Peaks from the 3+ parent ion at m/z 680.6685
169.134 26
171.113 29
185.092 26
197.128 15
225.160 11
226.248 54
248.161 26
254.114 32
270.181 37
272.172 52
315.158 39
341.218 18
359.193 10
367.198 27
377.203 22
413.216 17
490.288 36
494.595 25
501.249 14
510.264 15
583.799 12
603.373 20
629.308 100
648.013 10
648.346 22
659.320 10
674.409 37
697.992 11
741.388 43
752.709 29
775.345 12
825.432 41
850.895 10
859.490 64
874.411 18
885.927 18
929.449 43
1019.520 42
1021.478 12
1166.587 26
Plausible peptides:
1. GLVAC(cam)TGSQFC(cam)GQAIIETK - secure
Calculated mass: 2038.9816 Da | Precursor mass error: +1.0 ppm | Cleavages seen: 13 of 18 | Order not fixed by the main ion series: G1-L2, T6-G7, S8-Q9, G12-Q13, T18-K19
Assigned peaks: b2 (171.113), y2 (248.161), b3 (270.181), b4 (341.218), y3-H2O (359.193), y3 (377.203), y4 (490.288), b5 (501.249), y9++ (510.264), y10++ (583.799), y5 (603.373), b7 (659.320), y6 (674.409), y8 (859.490), b9 (874.411), y9 (1019.520), b10 (1021.478), y10 (1166.587)

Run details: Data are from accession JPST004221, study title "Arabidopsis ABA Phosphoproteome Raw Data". The sample is from Arabidopsis thaliana. Sample conditions: strain: Col-0; genotype: wild type; material: shoot; treatment: abscisic acid (ABA); dose: 50 µM; time: 90 min; extract: phosphopeptide enrichment (HAMMOC). Digestion was done with trypsin. Acquisition details: instrument Q Exactive, fragmentation HCD.